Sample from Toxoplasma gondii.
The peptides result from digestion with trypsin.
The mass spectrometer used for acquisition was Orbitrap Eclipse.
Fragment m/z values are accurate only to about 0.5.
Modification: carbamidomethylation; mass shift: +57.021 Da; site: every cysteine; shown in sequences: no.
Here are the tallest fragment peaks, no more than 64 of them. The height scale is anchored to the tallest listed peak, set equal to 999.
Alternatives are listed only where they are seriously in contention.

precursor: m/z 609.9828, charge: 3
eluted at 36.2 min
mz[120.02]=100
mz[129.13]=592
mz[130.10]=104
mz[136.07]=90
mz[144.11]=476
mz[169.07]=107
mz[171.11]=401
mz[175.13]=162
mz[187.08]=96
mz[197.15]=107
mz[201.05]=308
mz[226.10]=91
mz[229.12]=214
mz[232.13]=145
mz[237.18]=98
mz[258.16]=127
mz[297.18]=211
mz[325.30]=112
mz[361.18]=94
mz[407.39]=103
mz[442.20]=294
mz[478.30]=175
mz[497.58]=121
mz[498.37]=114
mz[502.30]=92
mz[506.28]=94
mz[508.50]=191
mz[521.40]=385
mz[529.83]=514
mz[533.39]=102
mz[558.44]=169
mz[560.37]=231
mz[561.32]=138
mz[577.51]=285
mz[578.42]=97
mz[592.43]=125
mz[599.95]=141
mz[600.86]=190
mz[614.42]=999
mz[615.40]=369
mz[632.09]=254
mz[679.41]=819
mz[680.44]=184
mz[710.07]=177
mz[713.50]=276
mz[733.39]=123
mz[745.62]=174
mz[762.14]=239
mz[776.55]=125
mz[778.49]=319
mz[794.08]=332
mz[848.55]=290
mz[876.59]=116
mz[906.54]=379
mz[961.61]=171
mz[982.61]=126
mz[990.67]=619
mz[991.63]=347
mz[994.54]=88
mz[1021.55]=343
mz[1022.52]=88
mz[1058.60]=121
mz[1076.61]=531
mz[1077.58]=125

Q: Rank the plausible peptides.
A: KLPAGVFGPPGHM(ox)NYAR
Assignment confidence: 99%

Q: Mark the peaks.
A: Imm-F = 120.02; Imm-Y = 136.07; y1+ = 175.13; y2-NH3+ = 229.12; y14+++ = 497.58; b11-H2O++ = 502.30; y4-NH3+ = 506.28; y9++ or y15+++ = 529.83; y10++ = 558.44; y11++ = 632.09; y13++ = 710.07; b7+ = 713.50; y14++ = 745.62; y15++ = 794.08; y8+ = 961.61; b11+ = 1021.55; b11+ M+1 = 1022.52; y9+ = 1058.60

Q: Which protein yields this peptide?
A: Uncharacterized protein (TGME49_214880, S8GDJ8), residues 848 to 864.

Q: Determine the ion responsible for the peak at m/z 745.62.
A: m/z 745.62, ion y14++, the last 14 residues (AGVFGPPGHMNYAR), charge 2+.

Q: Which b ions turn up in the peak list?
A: b7 and b11.